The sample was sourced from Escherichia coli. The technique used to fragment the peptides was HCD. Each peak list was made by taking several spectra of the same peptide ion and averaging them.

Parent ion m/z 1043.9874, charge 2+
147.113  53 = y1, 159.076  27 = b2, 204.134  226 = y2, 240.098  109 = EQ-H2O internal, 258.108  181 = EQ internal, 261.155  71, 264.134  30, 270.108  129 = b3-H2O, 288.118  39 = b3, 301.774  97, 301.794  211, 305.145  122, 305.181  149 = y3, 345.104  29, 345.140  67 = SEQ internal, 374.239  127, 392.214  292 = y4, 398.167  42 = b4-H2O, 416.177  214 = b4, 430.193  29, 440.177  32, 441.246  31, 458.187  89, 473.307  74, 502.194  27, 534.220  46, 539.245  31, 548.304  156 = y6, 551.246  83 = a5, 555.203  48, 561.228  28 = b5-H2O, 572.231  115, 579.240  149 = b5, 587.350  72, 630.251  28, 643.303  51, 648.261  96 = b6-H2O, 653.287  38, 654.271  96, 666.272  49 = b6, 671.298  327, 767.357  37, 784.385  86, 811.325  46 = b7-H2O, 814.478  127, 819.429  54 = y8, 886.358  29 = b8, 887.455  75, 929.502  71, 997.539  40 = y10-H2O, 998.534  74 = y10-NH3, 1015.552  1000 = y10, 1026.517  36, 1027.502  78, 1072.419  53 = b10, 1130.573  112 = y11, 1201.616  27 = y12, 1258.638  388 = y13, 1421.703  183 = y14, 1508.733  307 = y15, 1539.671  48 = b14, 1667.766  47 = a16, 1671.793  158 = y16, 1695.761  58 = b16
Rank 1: ASEQYSYGADPVRDGVSTGK [almost certain, 99%]
PTMs: none | Source protein: Coupling protein TraD (traD, P09130) | Residues: 505-524